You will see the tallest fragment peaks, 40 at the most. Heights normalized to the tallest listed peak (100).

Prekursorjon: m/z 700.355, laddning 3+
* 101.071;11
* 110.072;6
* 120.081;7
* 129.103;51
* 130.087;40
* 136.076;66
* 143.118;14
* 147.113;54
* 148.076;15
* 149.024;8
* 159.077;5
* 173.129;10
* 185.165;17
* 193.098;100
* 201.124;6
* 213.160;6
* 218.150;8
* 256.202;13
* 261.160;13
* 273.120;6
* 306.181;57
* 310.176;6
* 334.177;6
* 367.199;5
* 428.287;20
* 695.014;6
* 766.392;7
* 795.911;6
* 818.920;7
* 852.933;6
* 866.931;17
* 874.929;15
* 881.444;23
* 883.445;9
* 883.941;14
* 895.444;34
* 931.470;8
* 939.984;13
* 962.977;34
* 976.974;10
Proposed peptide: [+57.0215]-YIEAC[+57.0215]ARRIVQNSNGYK
Estimated confidence: about even
Runners-up: none found
Measured neutral mass: 2098.043 Da
Annotated peaks:
imm(Q)	101.071
y(1)-H2O	129.103
y(1)-NH3	130.087
imm(Y)	136.076
y(1)	147.113
int. IV-CO	185.165
a(1)	193.098
int. IV	213.160
a(2)	306.181
y(2)	310.176
b(2)	334.177
y(3)	367.199
b(12)++	766.392
y(14)++	818.920
b(14)++	866.931
y(15)-NH3++	874.929
y(15)++	883.445
y(15)++ 13C	883.941
b(15)++	895.444
y(16)-NH3++	931.470
y(16)++	939.984
b(16)++	976.974

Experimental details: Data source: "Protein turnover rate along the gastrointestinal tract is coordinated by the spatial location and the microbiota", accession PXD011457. The material is from Mus musculus. The sample: fraction: SAX fraction pH 11. Proteins were proteolysed with trypsin. The experiment used HCD for fragmentation.